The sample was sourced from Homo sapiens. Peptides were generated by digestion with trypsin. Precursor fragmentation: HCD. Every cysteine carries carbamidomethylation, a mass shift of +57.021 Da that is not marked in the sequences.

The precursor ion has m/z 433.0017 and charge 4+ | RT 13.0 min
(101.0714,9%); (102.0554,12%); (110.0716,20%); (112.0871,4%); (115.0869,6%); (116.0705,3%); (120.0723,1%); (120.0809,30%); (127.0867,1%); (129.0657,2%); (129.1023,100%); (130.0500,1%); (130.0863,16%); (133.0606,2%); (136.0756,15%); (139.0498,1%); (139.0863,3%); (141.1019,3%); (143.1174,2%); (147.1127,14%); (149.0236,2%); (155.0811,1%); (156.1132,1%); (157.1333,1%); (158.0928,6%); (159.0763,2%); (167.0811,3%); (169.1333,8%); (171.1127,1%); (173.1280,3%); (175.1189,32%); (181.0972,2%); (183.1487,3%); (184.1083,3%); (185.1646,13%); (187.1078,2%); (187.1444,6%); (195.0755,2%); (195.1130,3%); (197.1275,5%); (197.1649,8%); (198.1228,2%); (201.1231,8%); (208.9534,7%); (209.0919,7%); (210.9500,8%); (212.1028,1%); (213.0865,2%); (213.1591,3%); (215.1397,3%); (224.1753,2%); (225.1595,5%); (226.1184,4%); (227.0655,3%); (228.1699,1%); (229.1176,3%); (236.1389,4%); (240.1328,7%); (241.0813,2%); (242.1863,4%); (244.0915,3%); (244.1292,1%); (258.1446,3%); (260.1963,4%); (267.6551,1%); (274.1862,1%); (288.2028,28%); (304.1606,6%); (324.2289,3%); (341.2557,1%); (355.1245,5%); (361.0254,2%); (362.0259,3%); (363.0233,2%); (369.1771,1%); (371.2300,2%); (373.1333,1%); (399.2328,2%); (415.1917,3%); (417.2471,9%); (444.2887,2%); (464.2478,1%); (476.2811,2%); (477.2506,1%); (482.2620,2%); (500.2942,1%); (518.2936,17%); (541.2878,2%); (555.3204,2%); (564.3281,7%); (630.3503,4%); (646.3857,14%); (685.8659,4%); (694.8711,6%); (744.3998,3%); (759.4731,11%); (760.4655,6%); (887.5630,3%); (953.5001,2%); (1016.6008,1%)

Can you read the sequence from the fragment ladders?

Converting the precursor at m/z 433.0017 (4+) to neutral mass gives 1727.978 Da.

y series, reading in from the C-terminus, initial value water plus a proton (19.018):
y1 175.1189: +156.1011 = R
y2 288.2028: +113.0839 = L/I
y3 417.2471: +129.0443 = E
y4 518.2936: +101.0465 = T
y5 646.3857: +128.0921 = K
y6 759.4731: +113.0874 = L/I
y7 887.5630: +128.0899 = K
y8 1016.6008: +129.0378 = E
Final y -> MH+: 712.38 = a gap that this step does not resolve

b series, read from the N-terminus, starting from a proton (1.007):
b2 242.1863: +241.1790 = possibly K + L/I (order not shown)
b3 341.2557: +99.0694 = V

b 341.2557 plus y 1016.6008 differs from the neutral mass plus two protons by 372.14 = a gap that this step does not resolve

From these steps alone: [241.1790 Da]V[372.14 Da]EKLKTELR. Each L may be isoleucine.

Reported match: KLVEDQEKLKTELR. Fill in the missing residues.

- KL: calculated 241.179, observed 241.1790
- EDQ: calculated 372.128, observed 372.14
The peptide's calculated mass is 1727.978 Da.

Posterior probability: 99%
Labelled peaks: imm Q = 101.0714, imm E = 102.0554, imm R-NH3 = 112.0871, y1-NH3 = 158.0928, y1 = 175.1189, b2-H2O = 224.1753, b2-NH3 = 225.1595, b2 = 242.1863, y2 = 288.2028, b3-NH3 = 324.2289, b3 = 341.2557, internal EDQ-H2O = 355.1245, y6-H2O(2+) = 371.2300, internal EDQ = 373.1333, y3-H2O = 399.2328, y3 = 417.2471, y7(2+) = 444.2887, b8-NH3(2+) = 477.2506, y8-NH3(2+) = 500.2942, y4 = 518.2936, y9-NH3(2+) = 564.3281, y10(2+) = 630.3503, y5 = 646.3857, y11-H2O(2+) = 685.8659, y11(2+) = 694.8711, y12(2+) = 744.3998, y6 = 759.4731, y7 = 887.5630, b8-NH3 = 953.5001, y8 = 1016.6008